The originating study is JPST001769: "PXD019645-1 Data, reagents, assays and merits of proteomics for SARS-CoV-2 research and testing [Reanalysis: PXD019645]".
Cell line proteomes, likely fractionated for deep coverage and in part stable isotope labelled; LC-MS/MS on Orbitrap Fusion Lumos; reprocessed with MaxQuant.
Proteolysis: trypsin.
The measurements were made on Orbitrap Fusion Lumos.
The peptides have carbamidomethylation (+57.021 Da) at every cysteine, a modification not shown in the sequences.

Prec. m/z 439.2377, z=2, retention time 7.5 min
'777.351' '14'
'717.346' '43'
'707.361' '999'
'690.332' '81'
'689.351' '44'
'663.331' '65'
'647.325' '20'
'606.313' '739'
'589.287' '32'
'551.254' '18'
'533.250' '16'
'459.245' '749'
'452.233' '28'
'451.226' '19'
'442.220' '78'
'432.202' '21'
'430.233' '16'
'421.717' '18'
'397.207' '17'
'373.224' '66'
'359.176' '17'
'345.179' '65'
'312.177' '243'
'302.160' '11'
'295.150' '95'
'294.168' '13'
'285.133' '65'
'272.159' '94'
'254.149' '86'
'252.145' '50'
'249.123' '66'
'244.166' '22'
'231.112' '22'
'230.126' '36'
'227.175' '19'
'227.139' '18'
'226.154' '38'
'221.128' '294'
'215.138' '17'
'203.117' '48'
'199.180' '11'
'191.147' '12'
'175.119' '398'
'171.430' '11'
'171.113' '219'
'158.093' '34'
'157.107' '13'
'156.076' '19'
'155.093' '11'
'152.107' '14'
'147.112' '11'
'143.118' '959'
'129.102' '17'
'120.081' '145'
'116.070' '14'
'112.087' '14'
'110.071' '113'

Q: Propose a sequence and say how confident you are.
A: GLTFFHR (confidence 0.98)

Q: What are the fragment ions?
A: 175.119 -> y1+; 312.177 -> y2+; 459.245 -> y3+; 606.313 -> y4+; 707.361 -> y5+; 171.113 -> b2+; 272.159 -> b3+; 157.107 -> y1-H2O+; 158.093 -> y1-NH3+; 294.168 -> y2-H2O+; 295.150 -> y2-NH3+; 442.220 -> y3-NH3+; 589.287 -> y4-NH3+; 689.351 -> y5-H2O+; 690.332 -> y5-NH3+; 345.179 -> y5-H2O++; 254.149 -> b3-H2O+; 143.118 -> a2+; 244.166 -> a3+; 430.233 -> prec-H2O++; 215.138 -> int LT; 221.128 -> int TF-CO; 231.112 -> int TF-H2O; 249.123 -> int TF; 285.133 -> int FH; 432.202 -> int FFH; 533.250 -> int TFFH; 110.071 -> imm(H); 112.087 -> imm(R-NH3); 120.081 -> imm(F)